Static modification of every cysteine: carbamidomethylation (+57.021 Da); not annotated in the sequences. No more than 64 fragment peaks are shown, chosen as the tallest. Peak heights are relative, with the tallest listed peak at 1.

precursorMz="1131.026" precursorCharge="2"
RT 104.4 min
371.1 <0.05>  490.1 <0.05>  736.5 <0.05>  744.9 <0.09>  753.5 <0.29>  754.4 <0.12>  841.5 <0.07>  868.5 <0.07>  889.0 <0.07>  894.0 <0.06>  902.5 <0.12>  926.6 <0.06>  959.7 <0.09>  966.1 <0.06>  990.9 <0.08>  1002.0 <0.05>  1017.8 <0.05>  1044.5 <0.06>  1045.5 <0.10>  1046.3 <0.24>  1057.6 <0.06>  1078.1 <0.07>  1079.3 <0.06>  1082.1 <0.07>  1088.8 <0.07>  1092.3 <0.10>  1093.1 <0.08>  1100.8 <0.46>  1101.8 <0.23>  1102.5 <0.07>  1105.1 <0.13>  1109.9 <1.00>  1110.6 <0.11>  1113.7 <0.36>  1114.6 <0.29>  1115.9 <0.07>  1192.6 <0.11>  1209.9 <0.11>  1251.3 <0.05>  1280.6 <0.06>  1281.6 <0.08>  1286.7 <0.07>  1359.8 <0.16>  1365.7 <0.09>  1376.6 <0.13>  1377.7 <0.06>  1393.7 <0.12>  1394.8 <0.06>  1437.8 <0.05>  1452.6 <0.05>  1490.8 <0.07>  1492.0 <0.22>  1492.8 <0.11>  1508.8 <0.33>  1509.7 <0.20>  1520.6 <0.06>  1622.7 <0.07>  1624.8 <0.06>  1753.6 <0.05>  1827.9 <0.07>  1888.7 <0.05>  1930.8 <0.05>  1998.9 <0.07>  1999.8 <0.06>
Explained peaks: 753.5: y6; 868.5: y7; 1359.8: y12; 1045.5: y19++; 902.5: b8; 959.7: b9; 1209.9: b11; 1280.6: b12; 1393.7: b13; 1508.8: b14; 1622.7: b15; 736.5: y6-NH3; 1192.6: b11-NH3; 1376.6: b13-NH3; 1998.9: b18-NH3; 1365.7: a13; 1377.7: b13-NH3 isotope; 1394.8: b13 isotope; 1509.7: b14 isotope; 1999.8: b18-NH3 isotope
Proposed peptide: (+43.01)-QSGLGREMGSYALDNYTEVK, 85%
PTMs: carbamylation on the N-terminus
Elemental formula: C95H149N27O35S
Theoretical neutral mass: 2260.0430 Da
Source protein: Putative aldehyde dehydrogenase DhaS (dhaS, O34660)
Species: Bacillus subtilis
Precursor neutral mass: 2260.037 Da

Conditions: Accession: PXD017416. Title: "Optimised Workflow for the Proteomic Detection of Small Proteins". Taxon: Bacillus subtilis subsp. subtilis str. 168. Protease: trypsin. Spectra were acquired by CID fragmentation. Low-resolution MS/MS; allow 0.5 m/z on fragment masses.